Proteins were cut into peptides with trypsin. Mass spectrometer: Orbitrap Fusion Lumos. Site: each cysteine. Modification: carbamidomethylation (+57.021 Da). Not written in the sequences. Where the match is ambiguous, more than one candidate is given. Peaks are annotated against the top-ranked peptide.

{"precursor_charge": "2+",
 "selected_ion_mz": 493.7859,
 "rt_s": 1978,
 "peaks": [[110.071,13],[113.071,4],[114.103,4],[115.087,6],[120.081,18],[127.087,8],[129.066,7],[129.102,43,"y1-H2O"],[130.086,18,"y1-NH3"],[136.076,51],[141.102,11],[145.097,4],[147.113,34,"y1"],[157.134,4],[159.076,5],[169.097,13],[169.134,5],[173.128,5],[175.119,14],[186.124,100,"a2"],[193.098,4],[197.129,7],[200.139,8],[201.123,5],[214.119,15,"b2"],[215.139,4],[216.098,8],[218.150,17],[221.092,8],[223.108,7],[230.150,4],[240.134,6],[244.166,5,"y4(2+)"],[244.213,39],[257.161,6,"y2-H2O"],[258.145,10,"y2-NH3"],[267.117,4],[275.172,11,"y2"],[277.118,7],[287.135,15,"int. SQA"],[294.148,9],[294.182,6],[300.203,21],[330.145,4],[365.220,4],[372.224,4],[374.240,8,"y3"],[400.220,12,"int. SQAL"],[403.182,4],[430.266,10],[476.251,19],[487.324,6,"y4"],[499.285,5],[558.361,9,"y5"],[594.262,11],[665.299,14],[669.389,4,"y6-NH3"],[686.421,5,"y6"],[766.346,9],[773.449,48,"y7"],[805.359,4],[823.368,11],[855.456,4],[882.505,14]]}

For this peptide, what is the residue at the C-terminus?
The residue is lysine (K).

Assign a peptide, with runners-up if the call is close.
NVSQALVQK [firm]

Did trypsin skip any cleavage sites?
Missed cleavages: none.

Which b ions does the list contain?
b2.